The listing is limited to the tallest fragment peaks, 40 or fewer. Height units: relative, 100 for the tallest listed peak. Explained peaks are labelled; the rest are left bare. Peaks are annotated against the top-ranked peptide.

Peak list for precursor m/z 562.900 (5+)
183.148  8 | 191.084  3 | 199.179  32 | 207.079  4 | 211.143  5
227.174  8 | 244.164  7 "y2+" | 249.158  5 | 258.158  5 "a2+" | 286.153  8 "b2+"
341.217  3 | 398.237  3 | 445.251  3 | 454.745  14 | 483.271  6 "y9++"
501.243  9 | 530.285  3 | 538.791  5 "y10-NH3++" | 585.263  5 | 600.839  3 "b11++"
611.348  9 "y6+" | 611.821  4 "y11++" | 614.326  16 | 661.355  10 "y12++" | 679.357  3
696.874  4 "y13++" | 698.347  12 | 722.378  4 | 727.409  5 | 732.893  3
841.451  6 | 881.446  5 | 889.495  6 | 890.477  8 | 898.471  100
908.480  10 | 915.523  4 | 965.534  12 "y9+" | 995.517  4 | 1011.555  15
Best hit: VWIFKGEILGGM(ox)AAVEQPEKPAAQPK
Certainty: good
Alternatives: none
Monoisotopic mass: 2809.4837 Da; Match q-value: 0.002; Order taken from the database: V1-W2, I3-G11, M12-A13, E16-Q17, P18-K20, P21-Q24, P25-K26

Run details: Protein digestion was performed with trypsin. Measured on Orbitrap Fusion Lumos (HCD).